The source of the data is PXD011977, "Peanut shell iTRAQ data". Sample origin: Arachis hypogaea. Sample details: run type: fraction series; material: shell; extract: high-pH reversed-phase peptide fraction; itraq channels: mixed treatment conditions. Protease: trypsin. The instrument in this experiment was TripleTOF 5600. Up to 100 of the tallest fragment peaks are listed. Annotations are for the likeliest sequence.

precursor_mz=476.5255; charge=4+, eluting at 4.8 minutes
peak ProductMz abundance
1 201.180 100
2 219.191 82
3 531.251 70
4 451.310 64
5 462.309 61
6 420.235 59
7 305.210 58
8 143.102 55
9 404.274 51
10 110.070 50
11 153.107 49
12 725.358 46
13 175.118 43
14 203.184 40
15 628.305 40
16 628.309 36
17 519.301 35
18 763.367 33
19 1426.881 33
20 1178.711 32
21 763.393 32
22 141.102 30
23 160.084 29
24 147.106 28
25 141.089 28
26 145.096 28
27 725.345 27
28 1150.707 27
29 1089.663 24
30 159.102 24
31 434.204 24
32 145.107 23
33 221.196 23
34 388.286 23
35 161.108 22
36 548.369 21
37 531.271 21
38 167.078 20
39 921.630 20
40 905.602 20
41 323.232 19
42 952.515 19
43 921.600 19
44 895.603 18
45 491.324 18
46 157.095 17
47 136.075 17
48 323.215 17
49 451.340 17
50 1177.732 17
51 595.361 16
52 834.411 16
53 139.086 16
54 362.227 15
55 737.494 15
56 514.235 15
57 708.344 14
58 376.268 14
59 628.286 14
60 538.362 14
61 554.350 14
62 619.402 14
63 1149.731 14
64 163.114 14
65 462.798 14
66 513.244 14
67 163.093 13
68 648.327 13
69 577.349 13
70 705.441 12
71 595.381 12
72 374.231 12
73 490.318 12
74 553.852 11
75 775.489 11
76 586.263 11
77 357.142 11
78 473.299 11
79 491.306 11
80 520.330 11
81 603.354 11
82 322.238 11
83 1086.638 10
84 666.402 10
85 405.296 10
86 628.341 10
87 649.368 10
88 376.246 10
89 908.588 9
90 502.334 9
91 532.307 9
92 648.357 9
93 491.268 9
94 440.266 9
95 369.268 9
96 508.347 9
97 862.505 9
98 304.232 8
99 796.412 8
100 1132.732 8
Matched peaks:
ion	m/z
y1	175.12
y4	434.20
y5	531.25
y6	628.31
y7	725.36
b1	404.27
b2	491.31
b3 2+	462.31
b5 2+	554.35
y5-H2O	513.24
y5-NH3	514.24
b2-H2O	473.30
b3-H2O	905.60
a3	895.60
tag ion	305.21
Proposed sequence: [iTRAQ8plex]-VSK[iTRAQ8plex]PSAPPPSGDR
Probability: 99%
Chemical formula: C69[13C]14H139N23[15N]2O25 | Calculated monoisotopic mass: 1902.0784 Da | Intensity explained: 22% | Backbone bonds with an ion: 9 of 12 | Protein's organism: Arachis hypogaea | Neutral mass: 1902.073 Da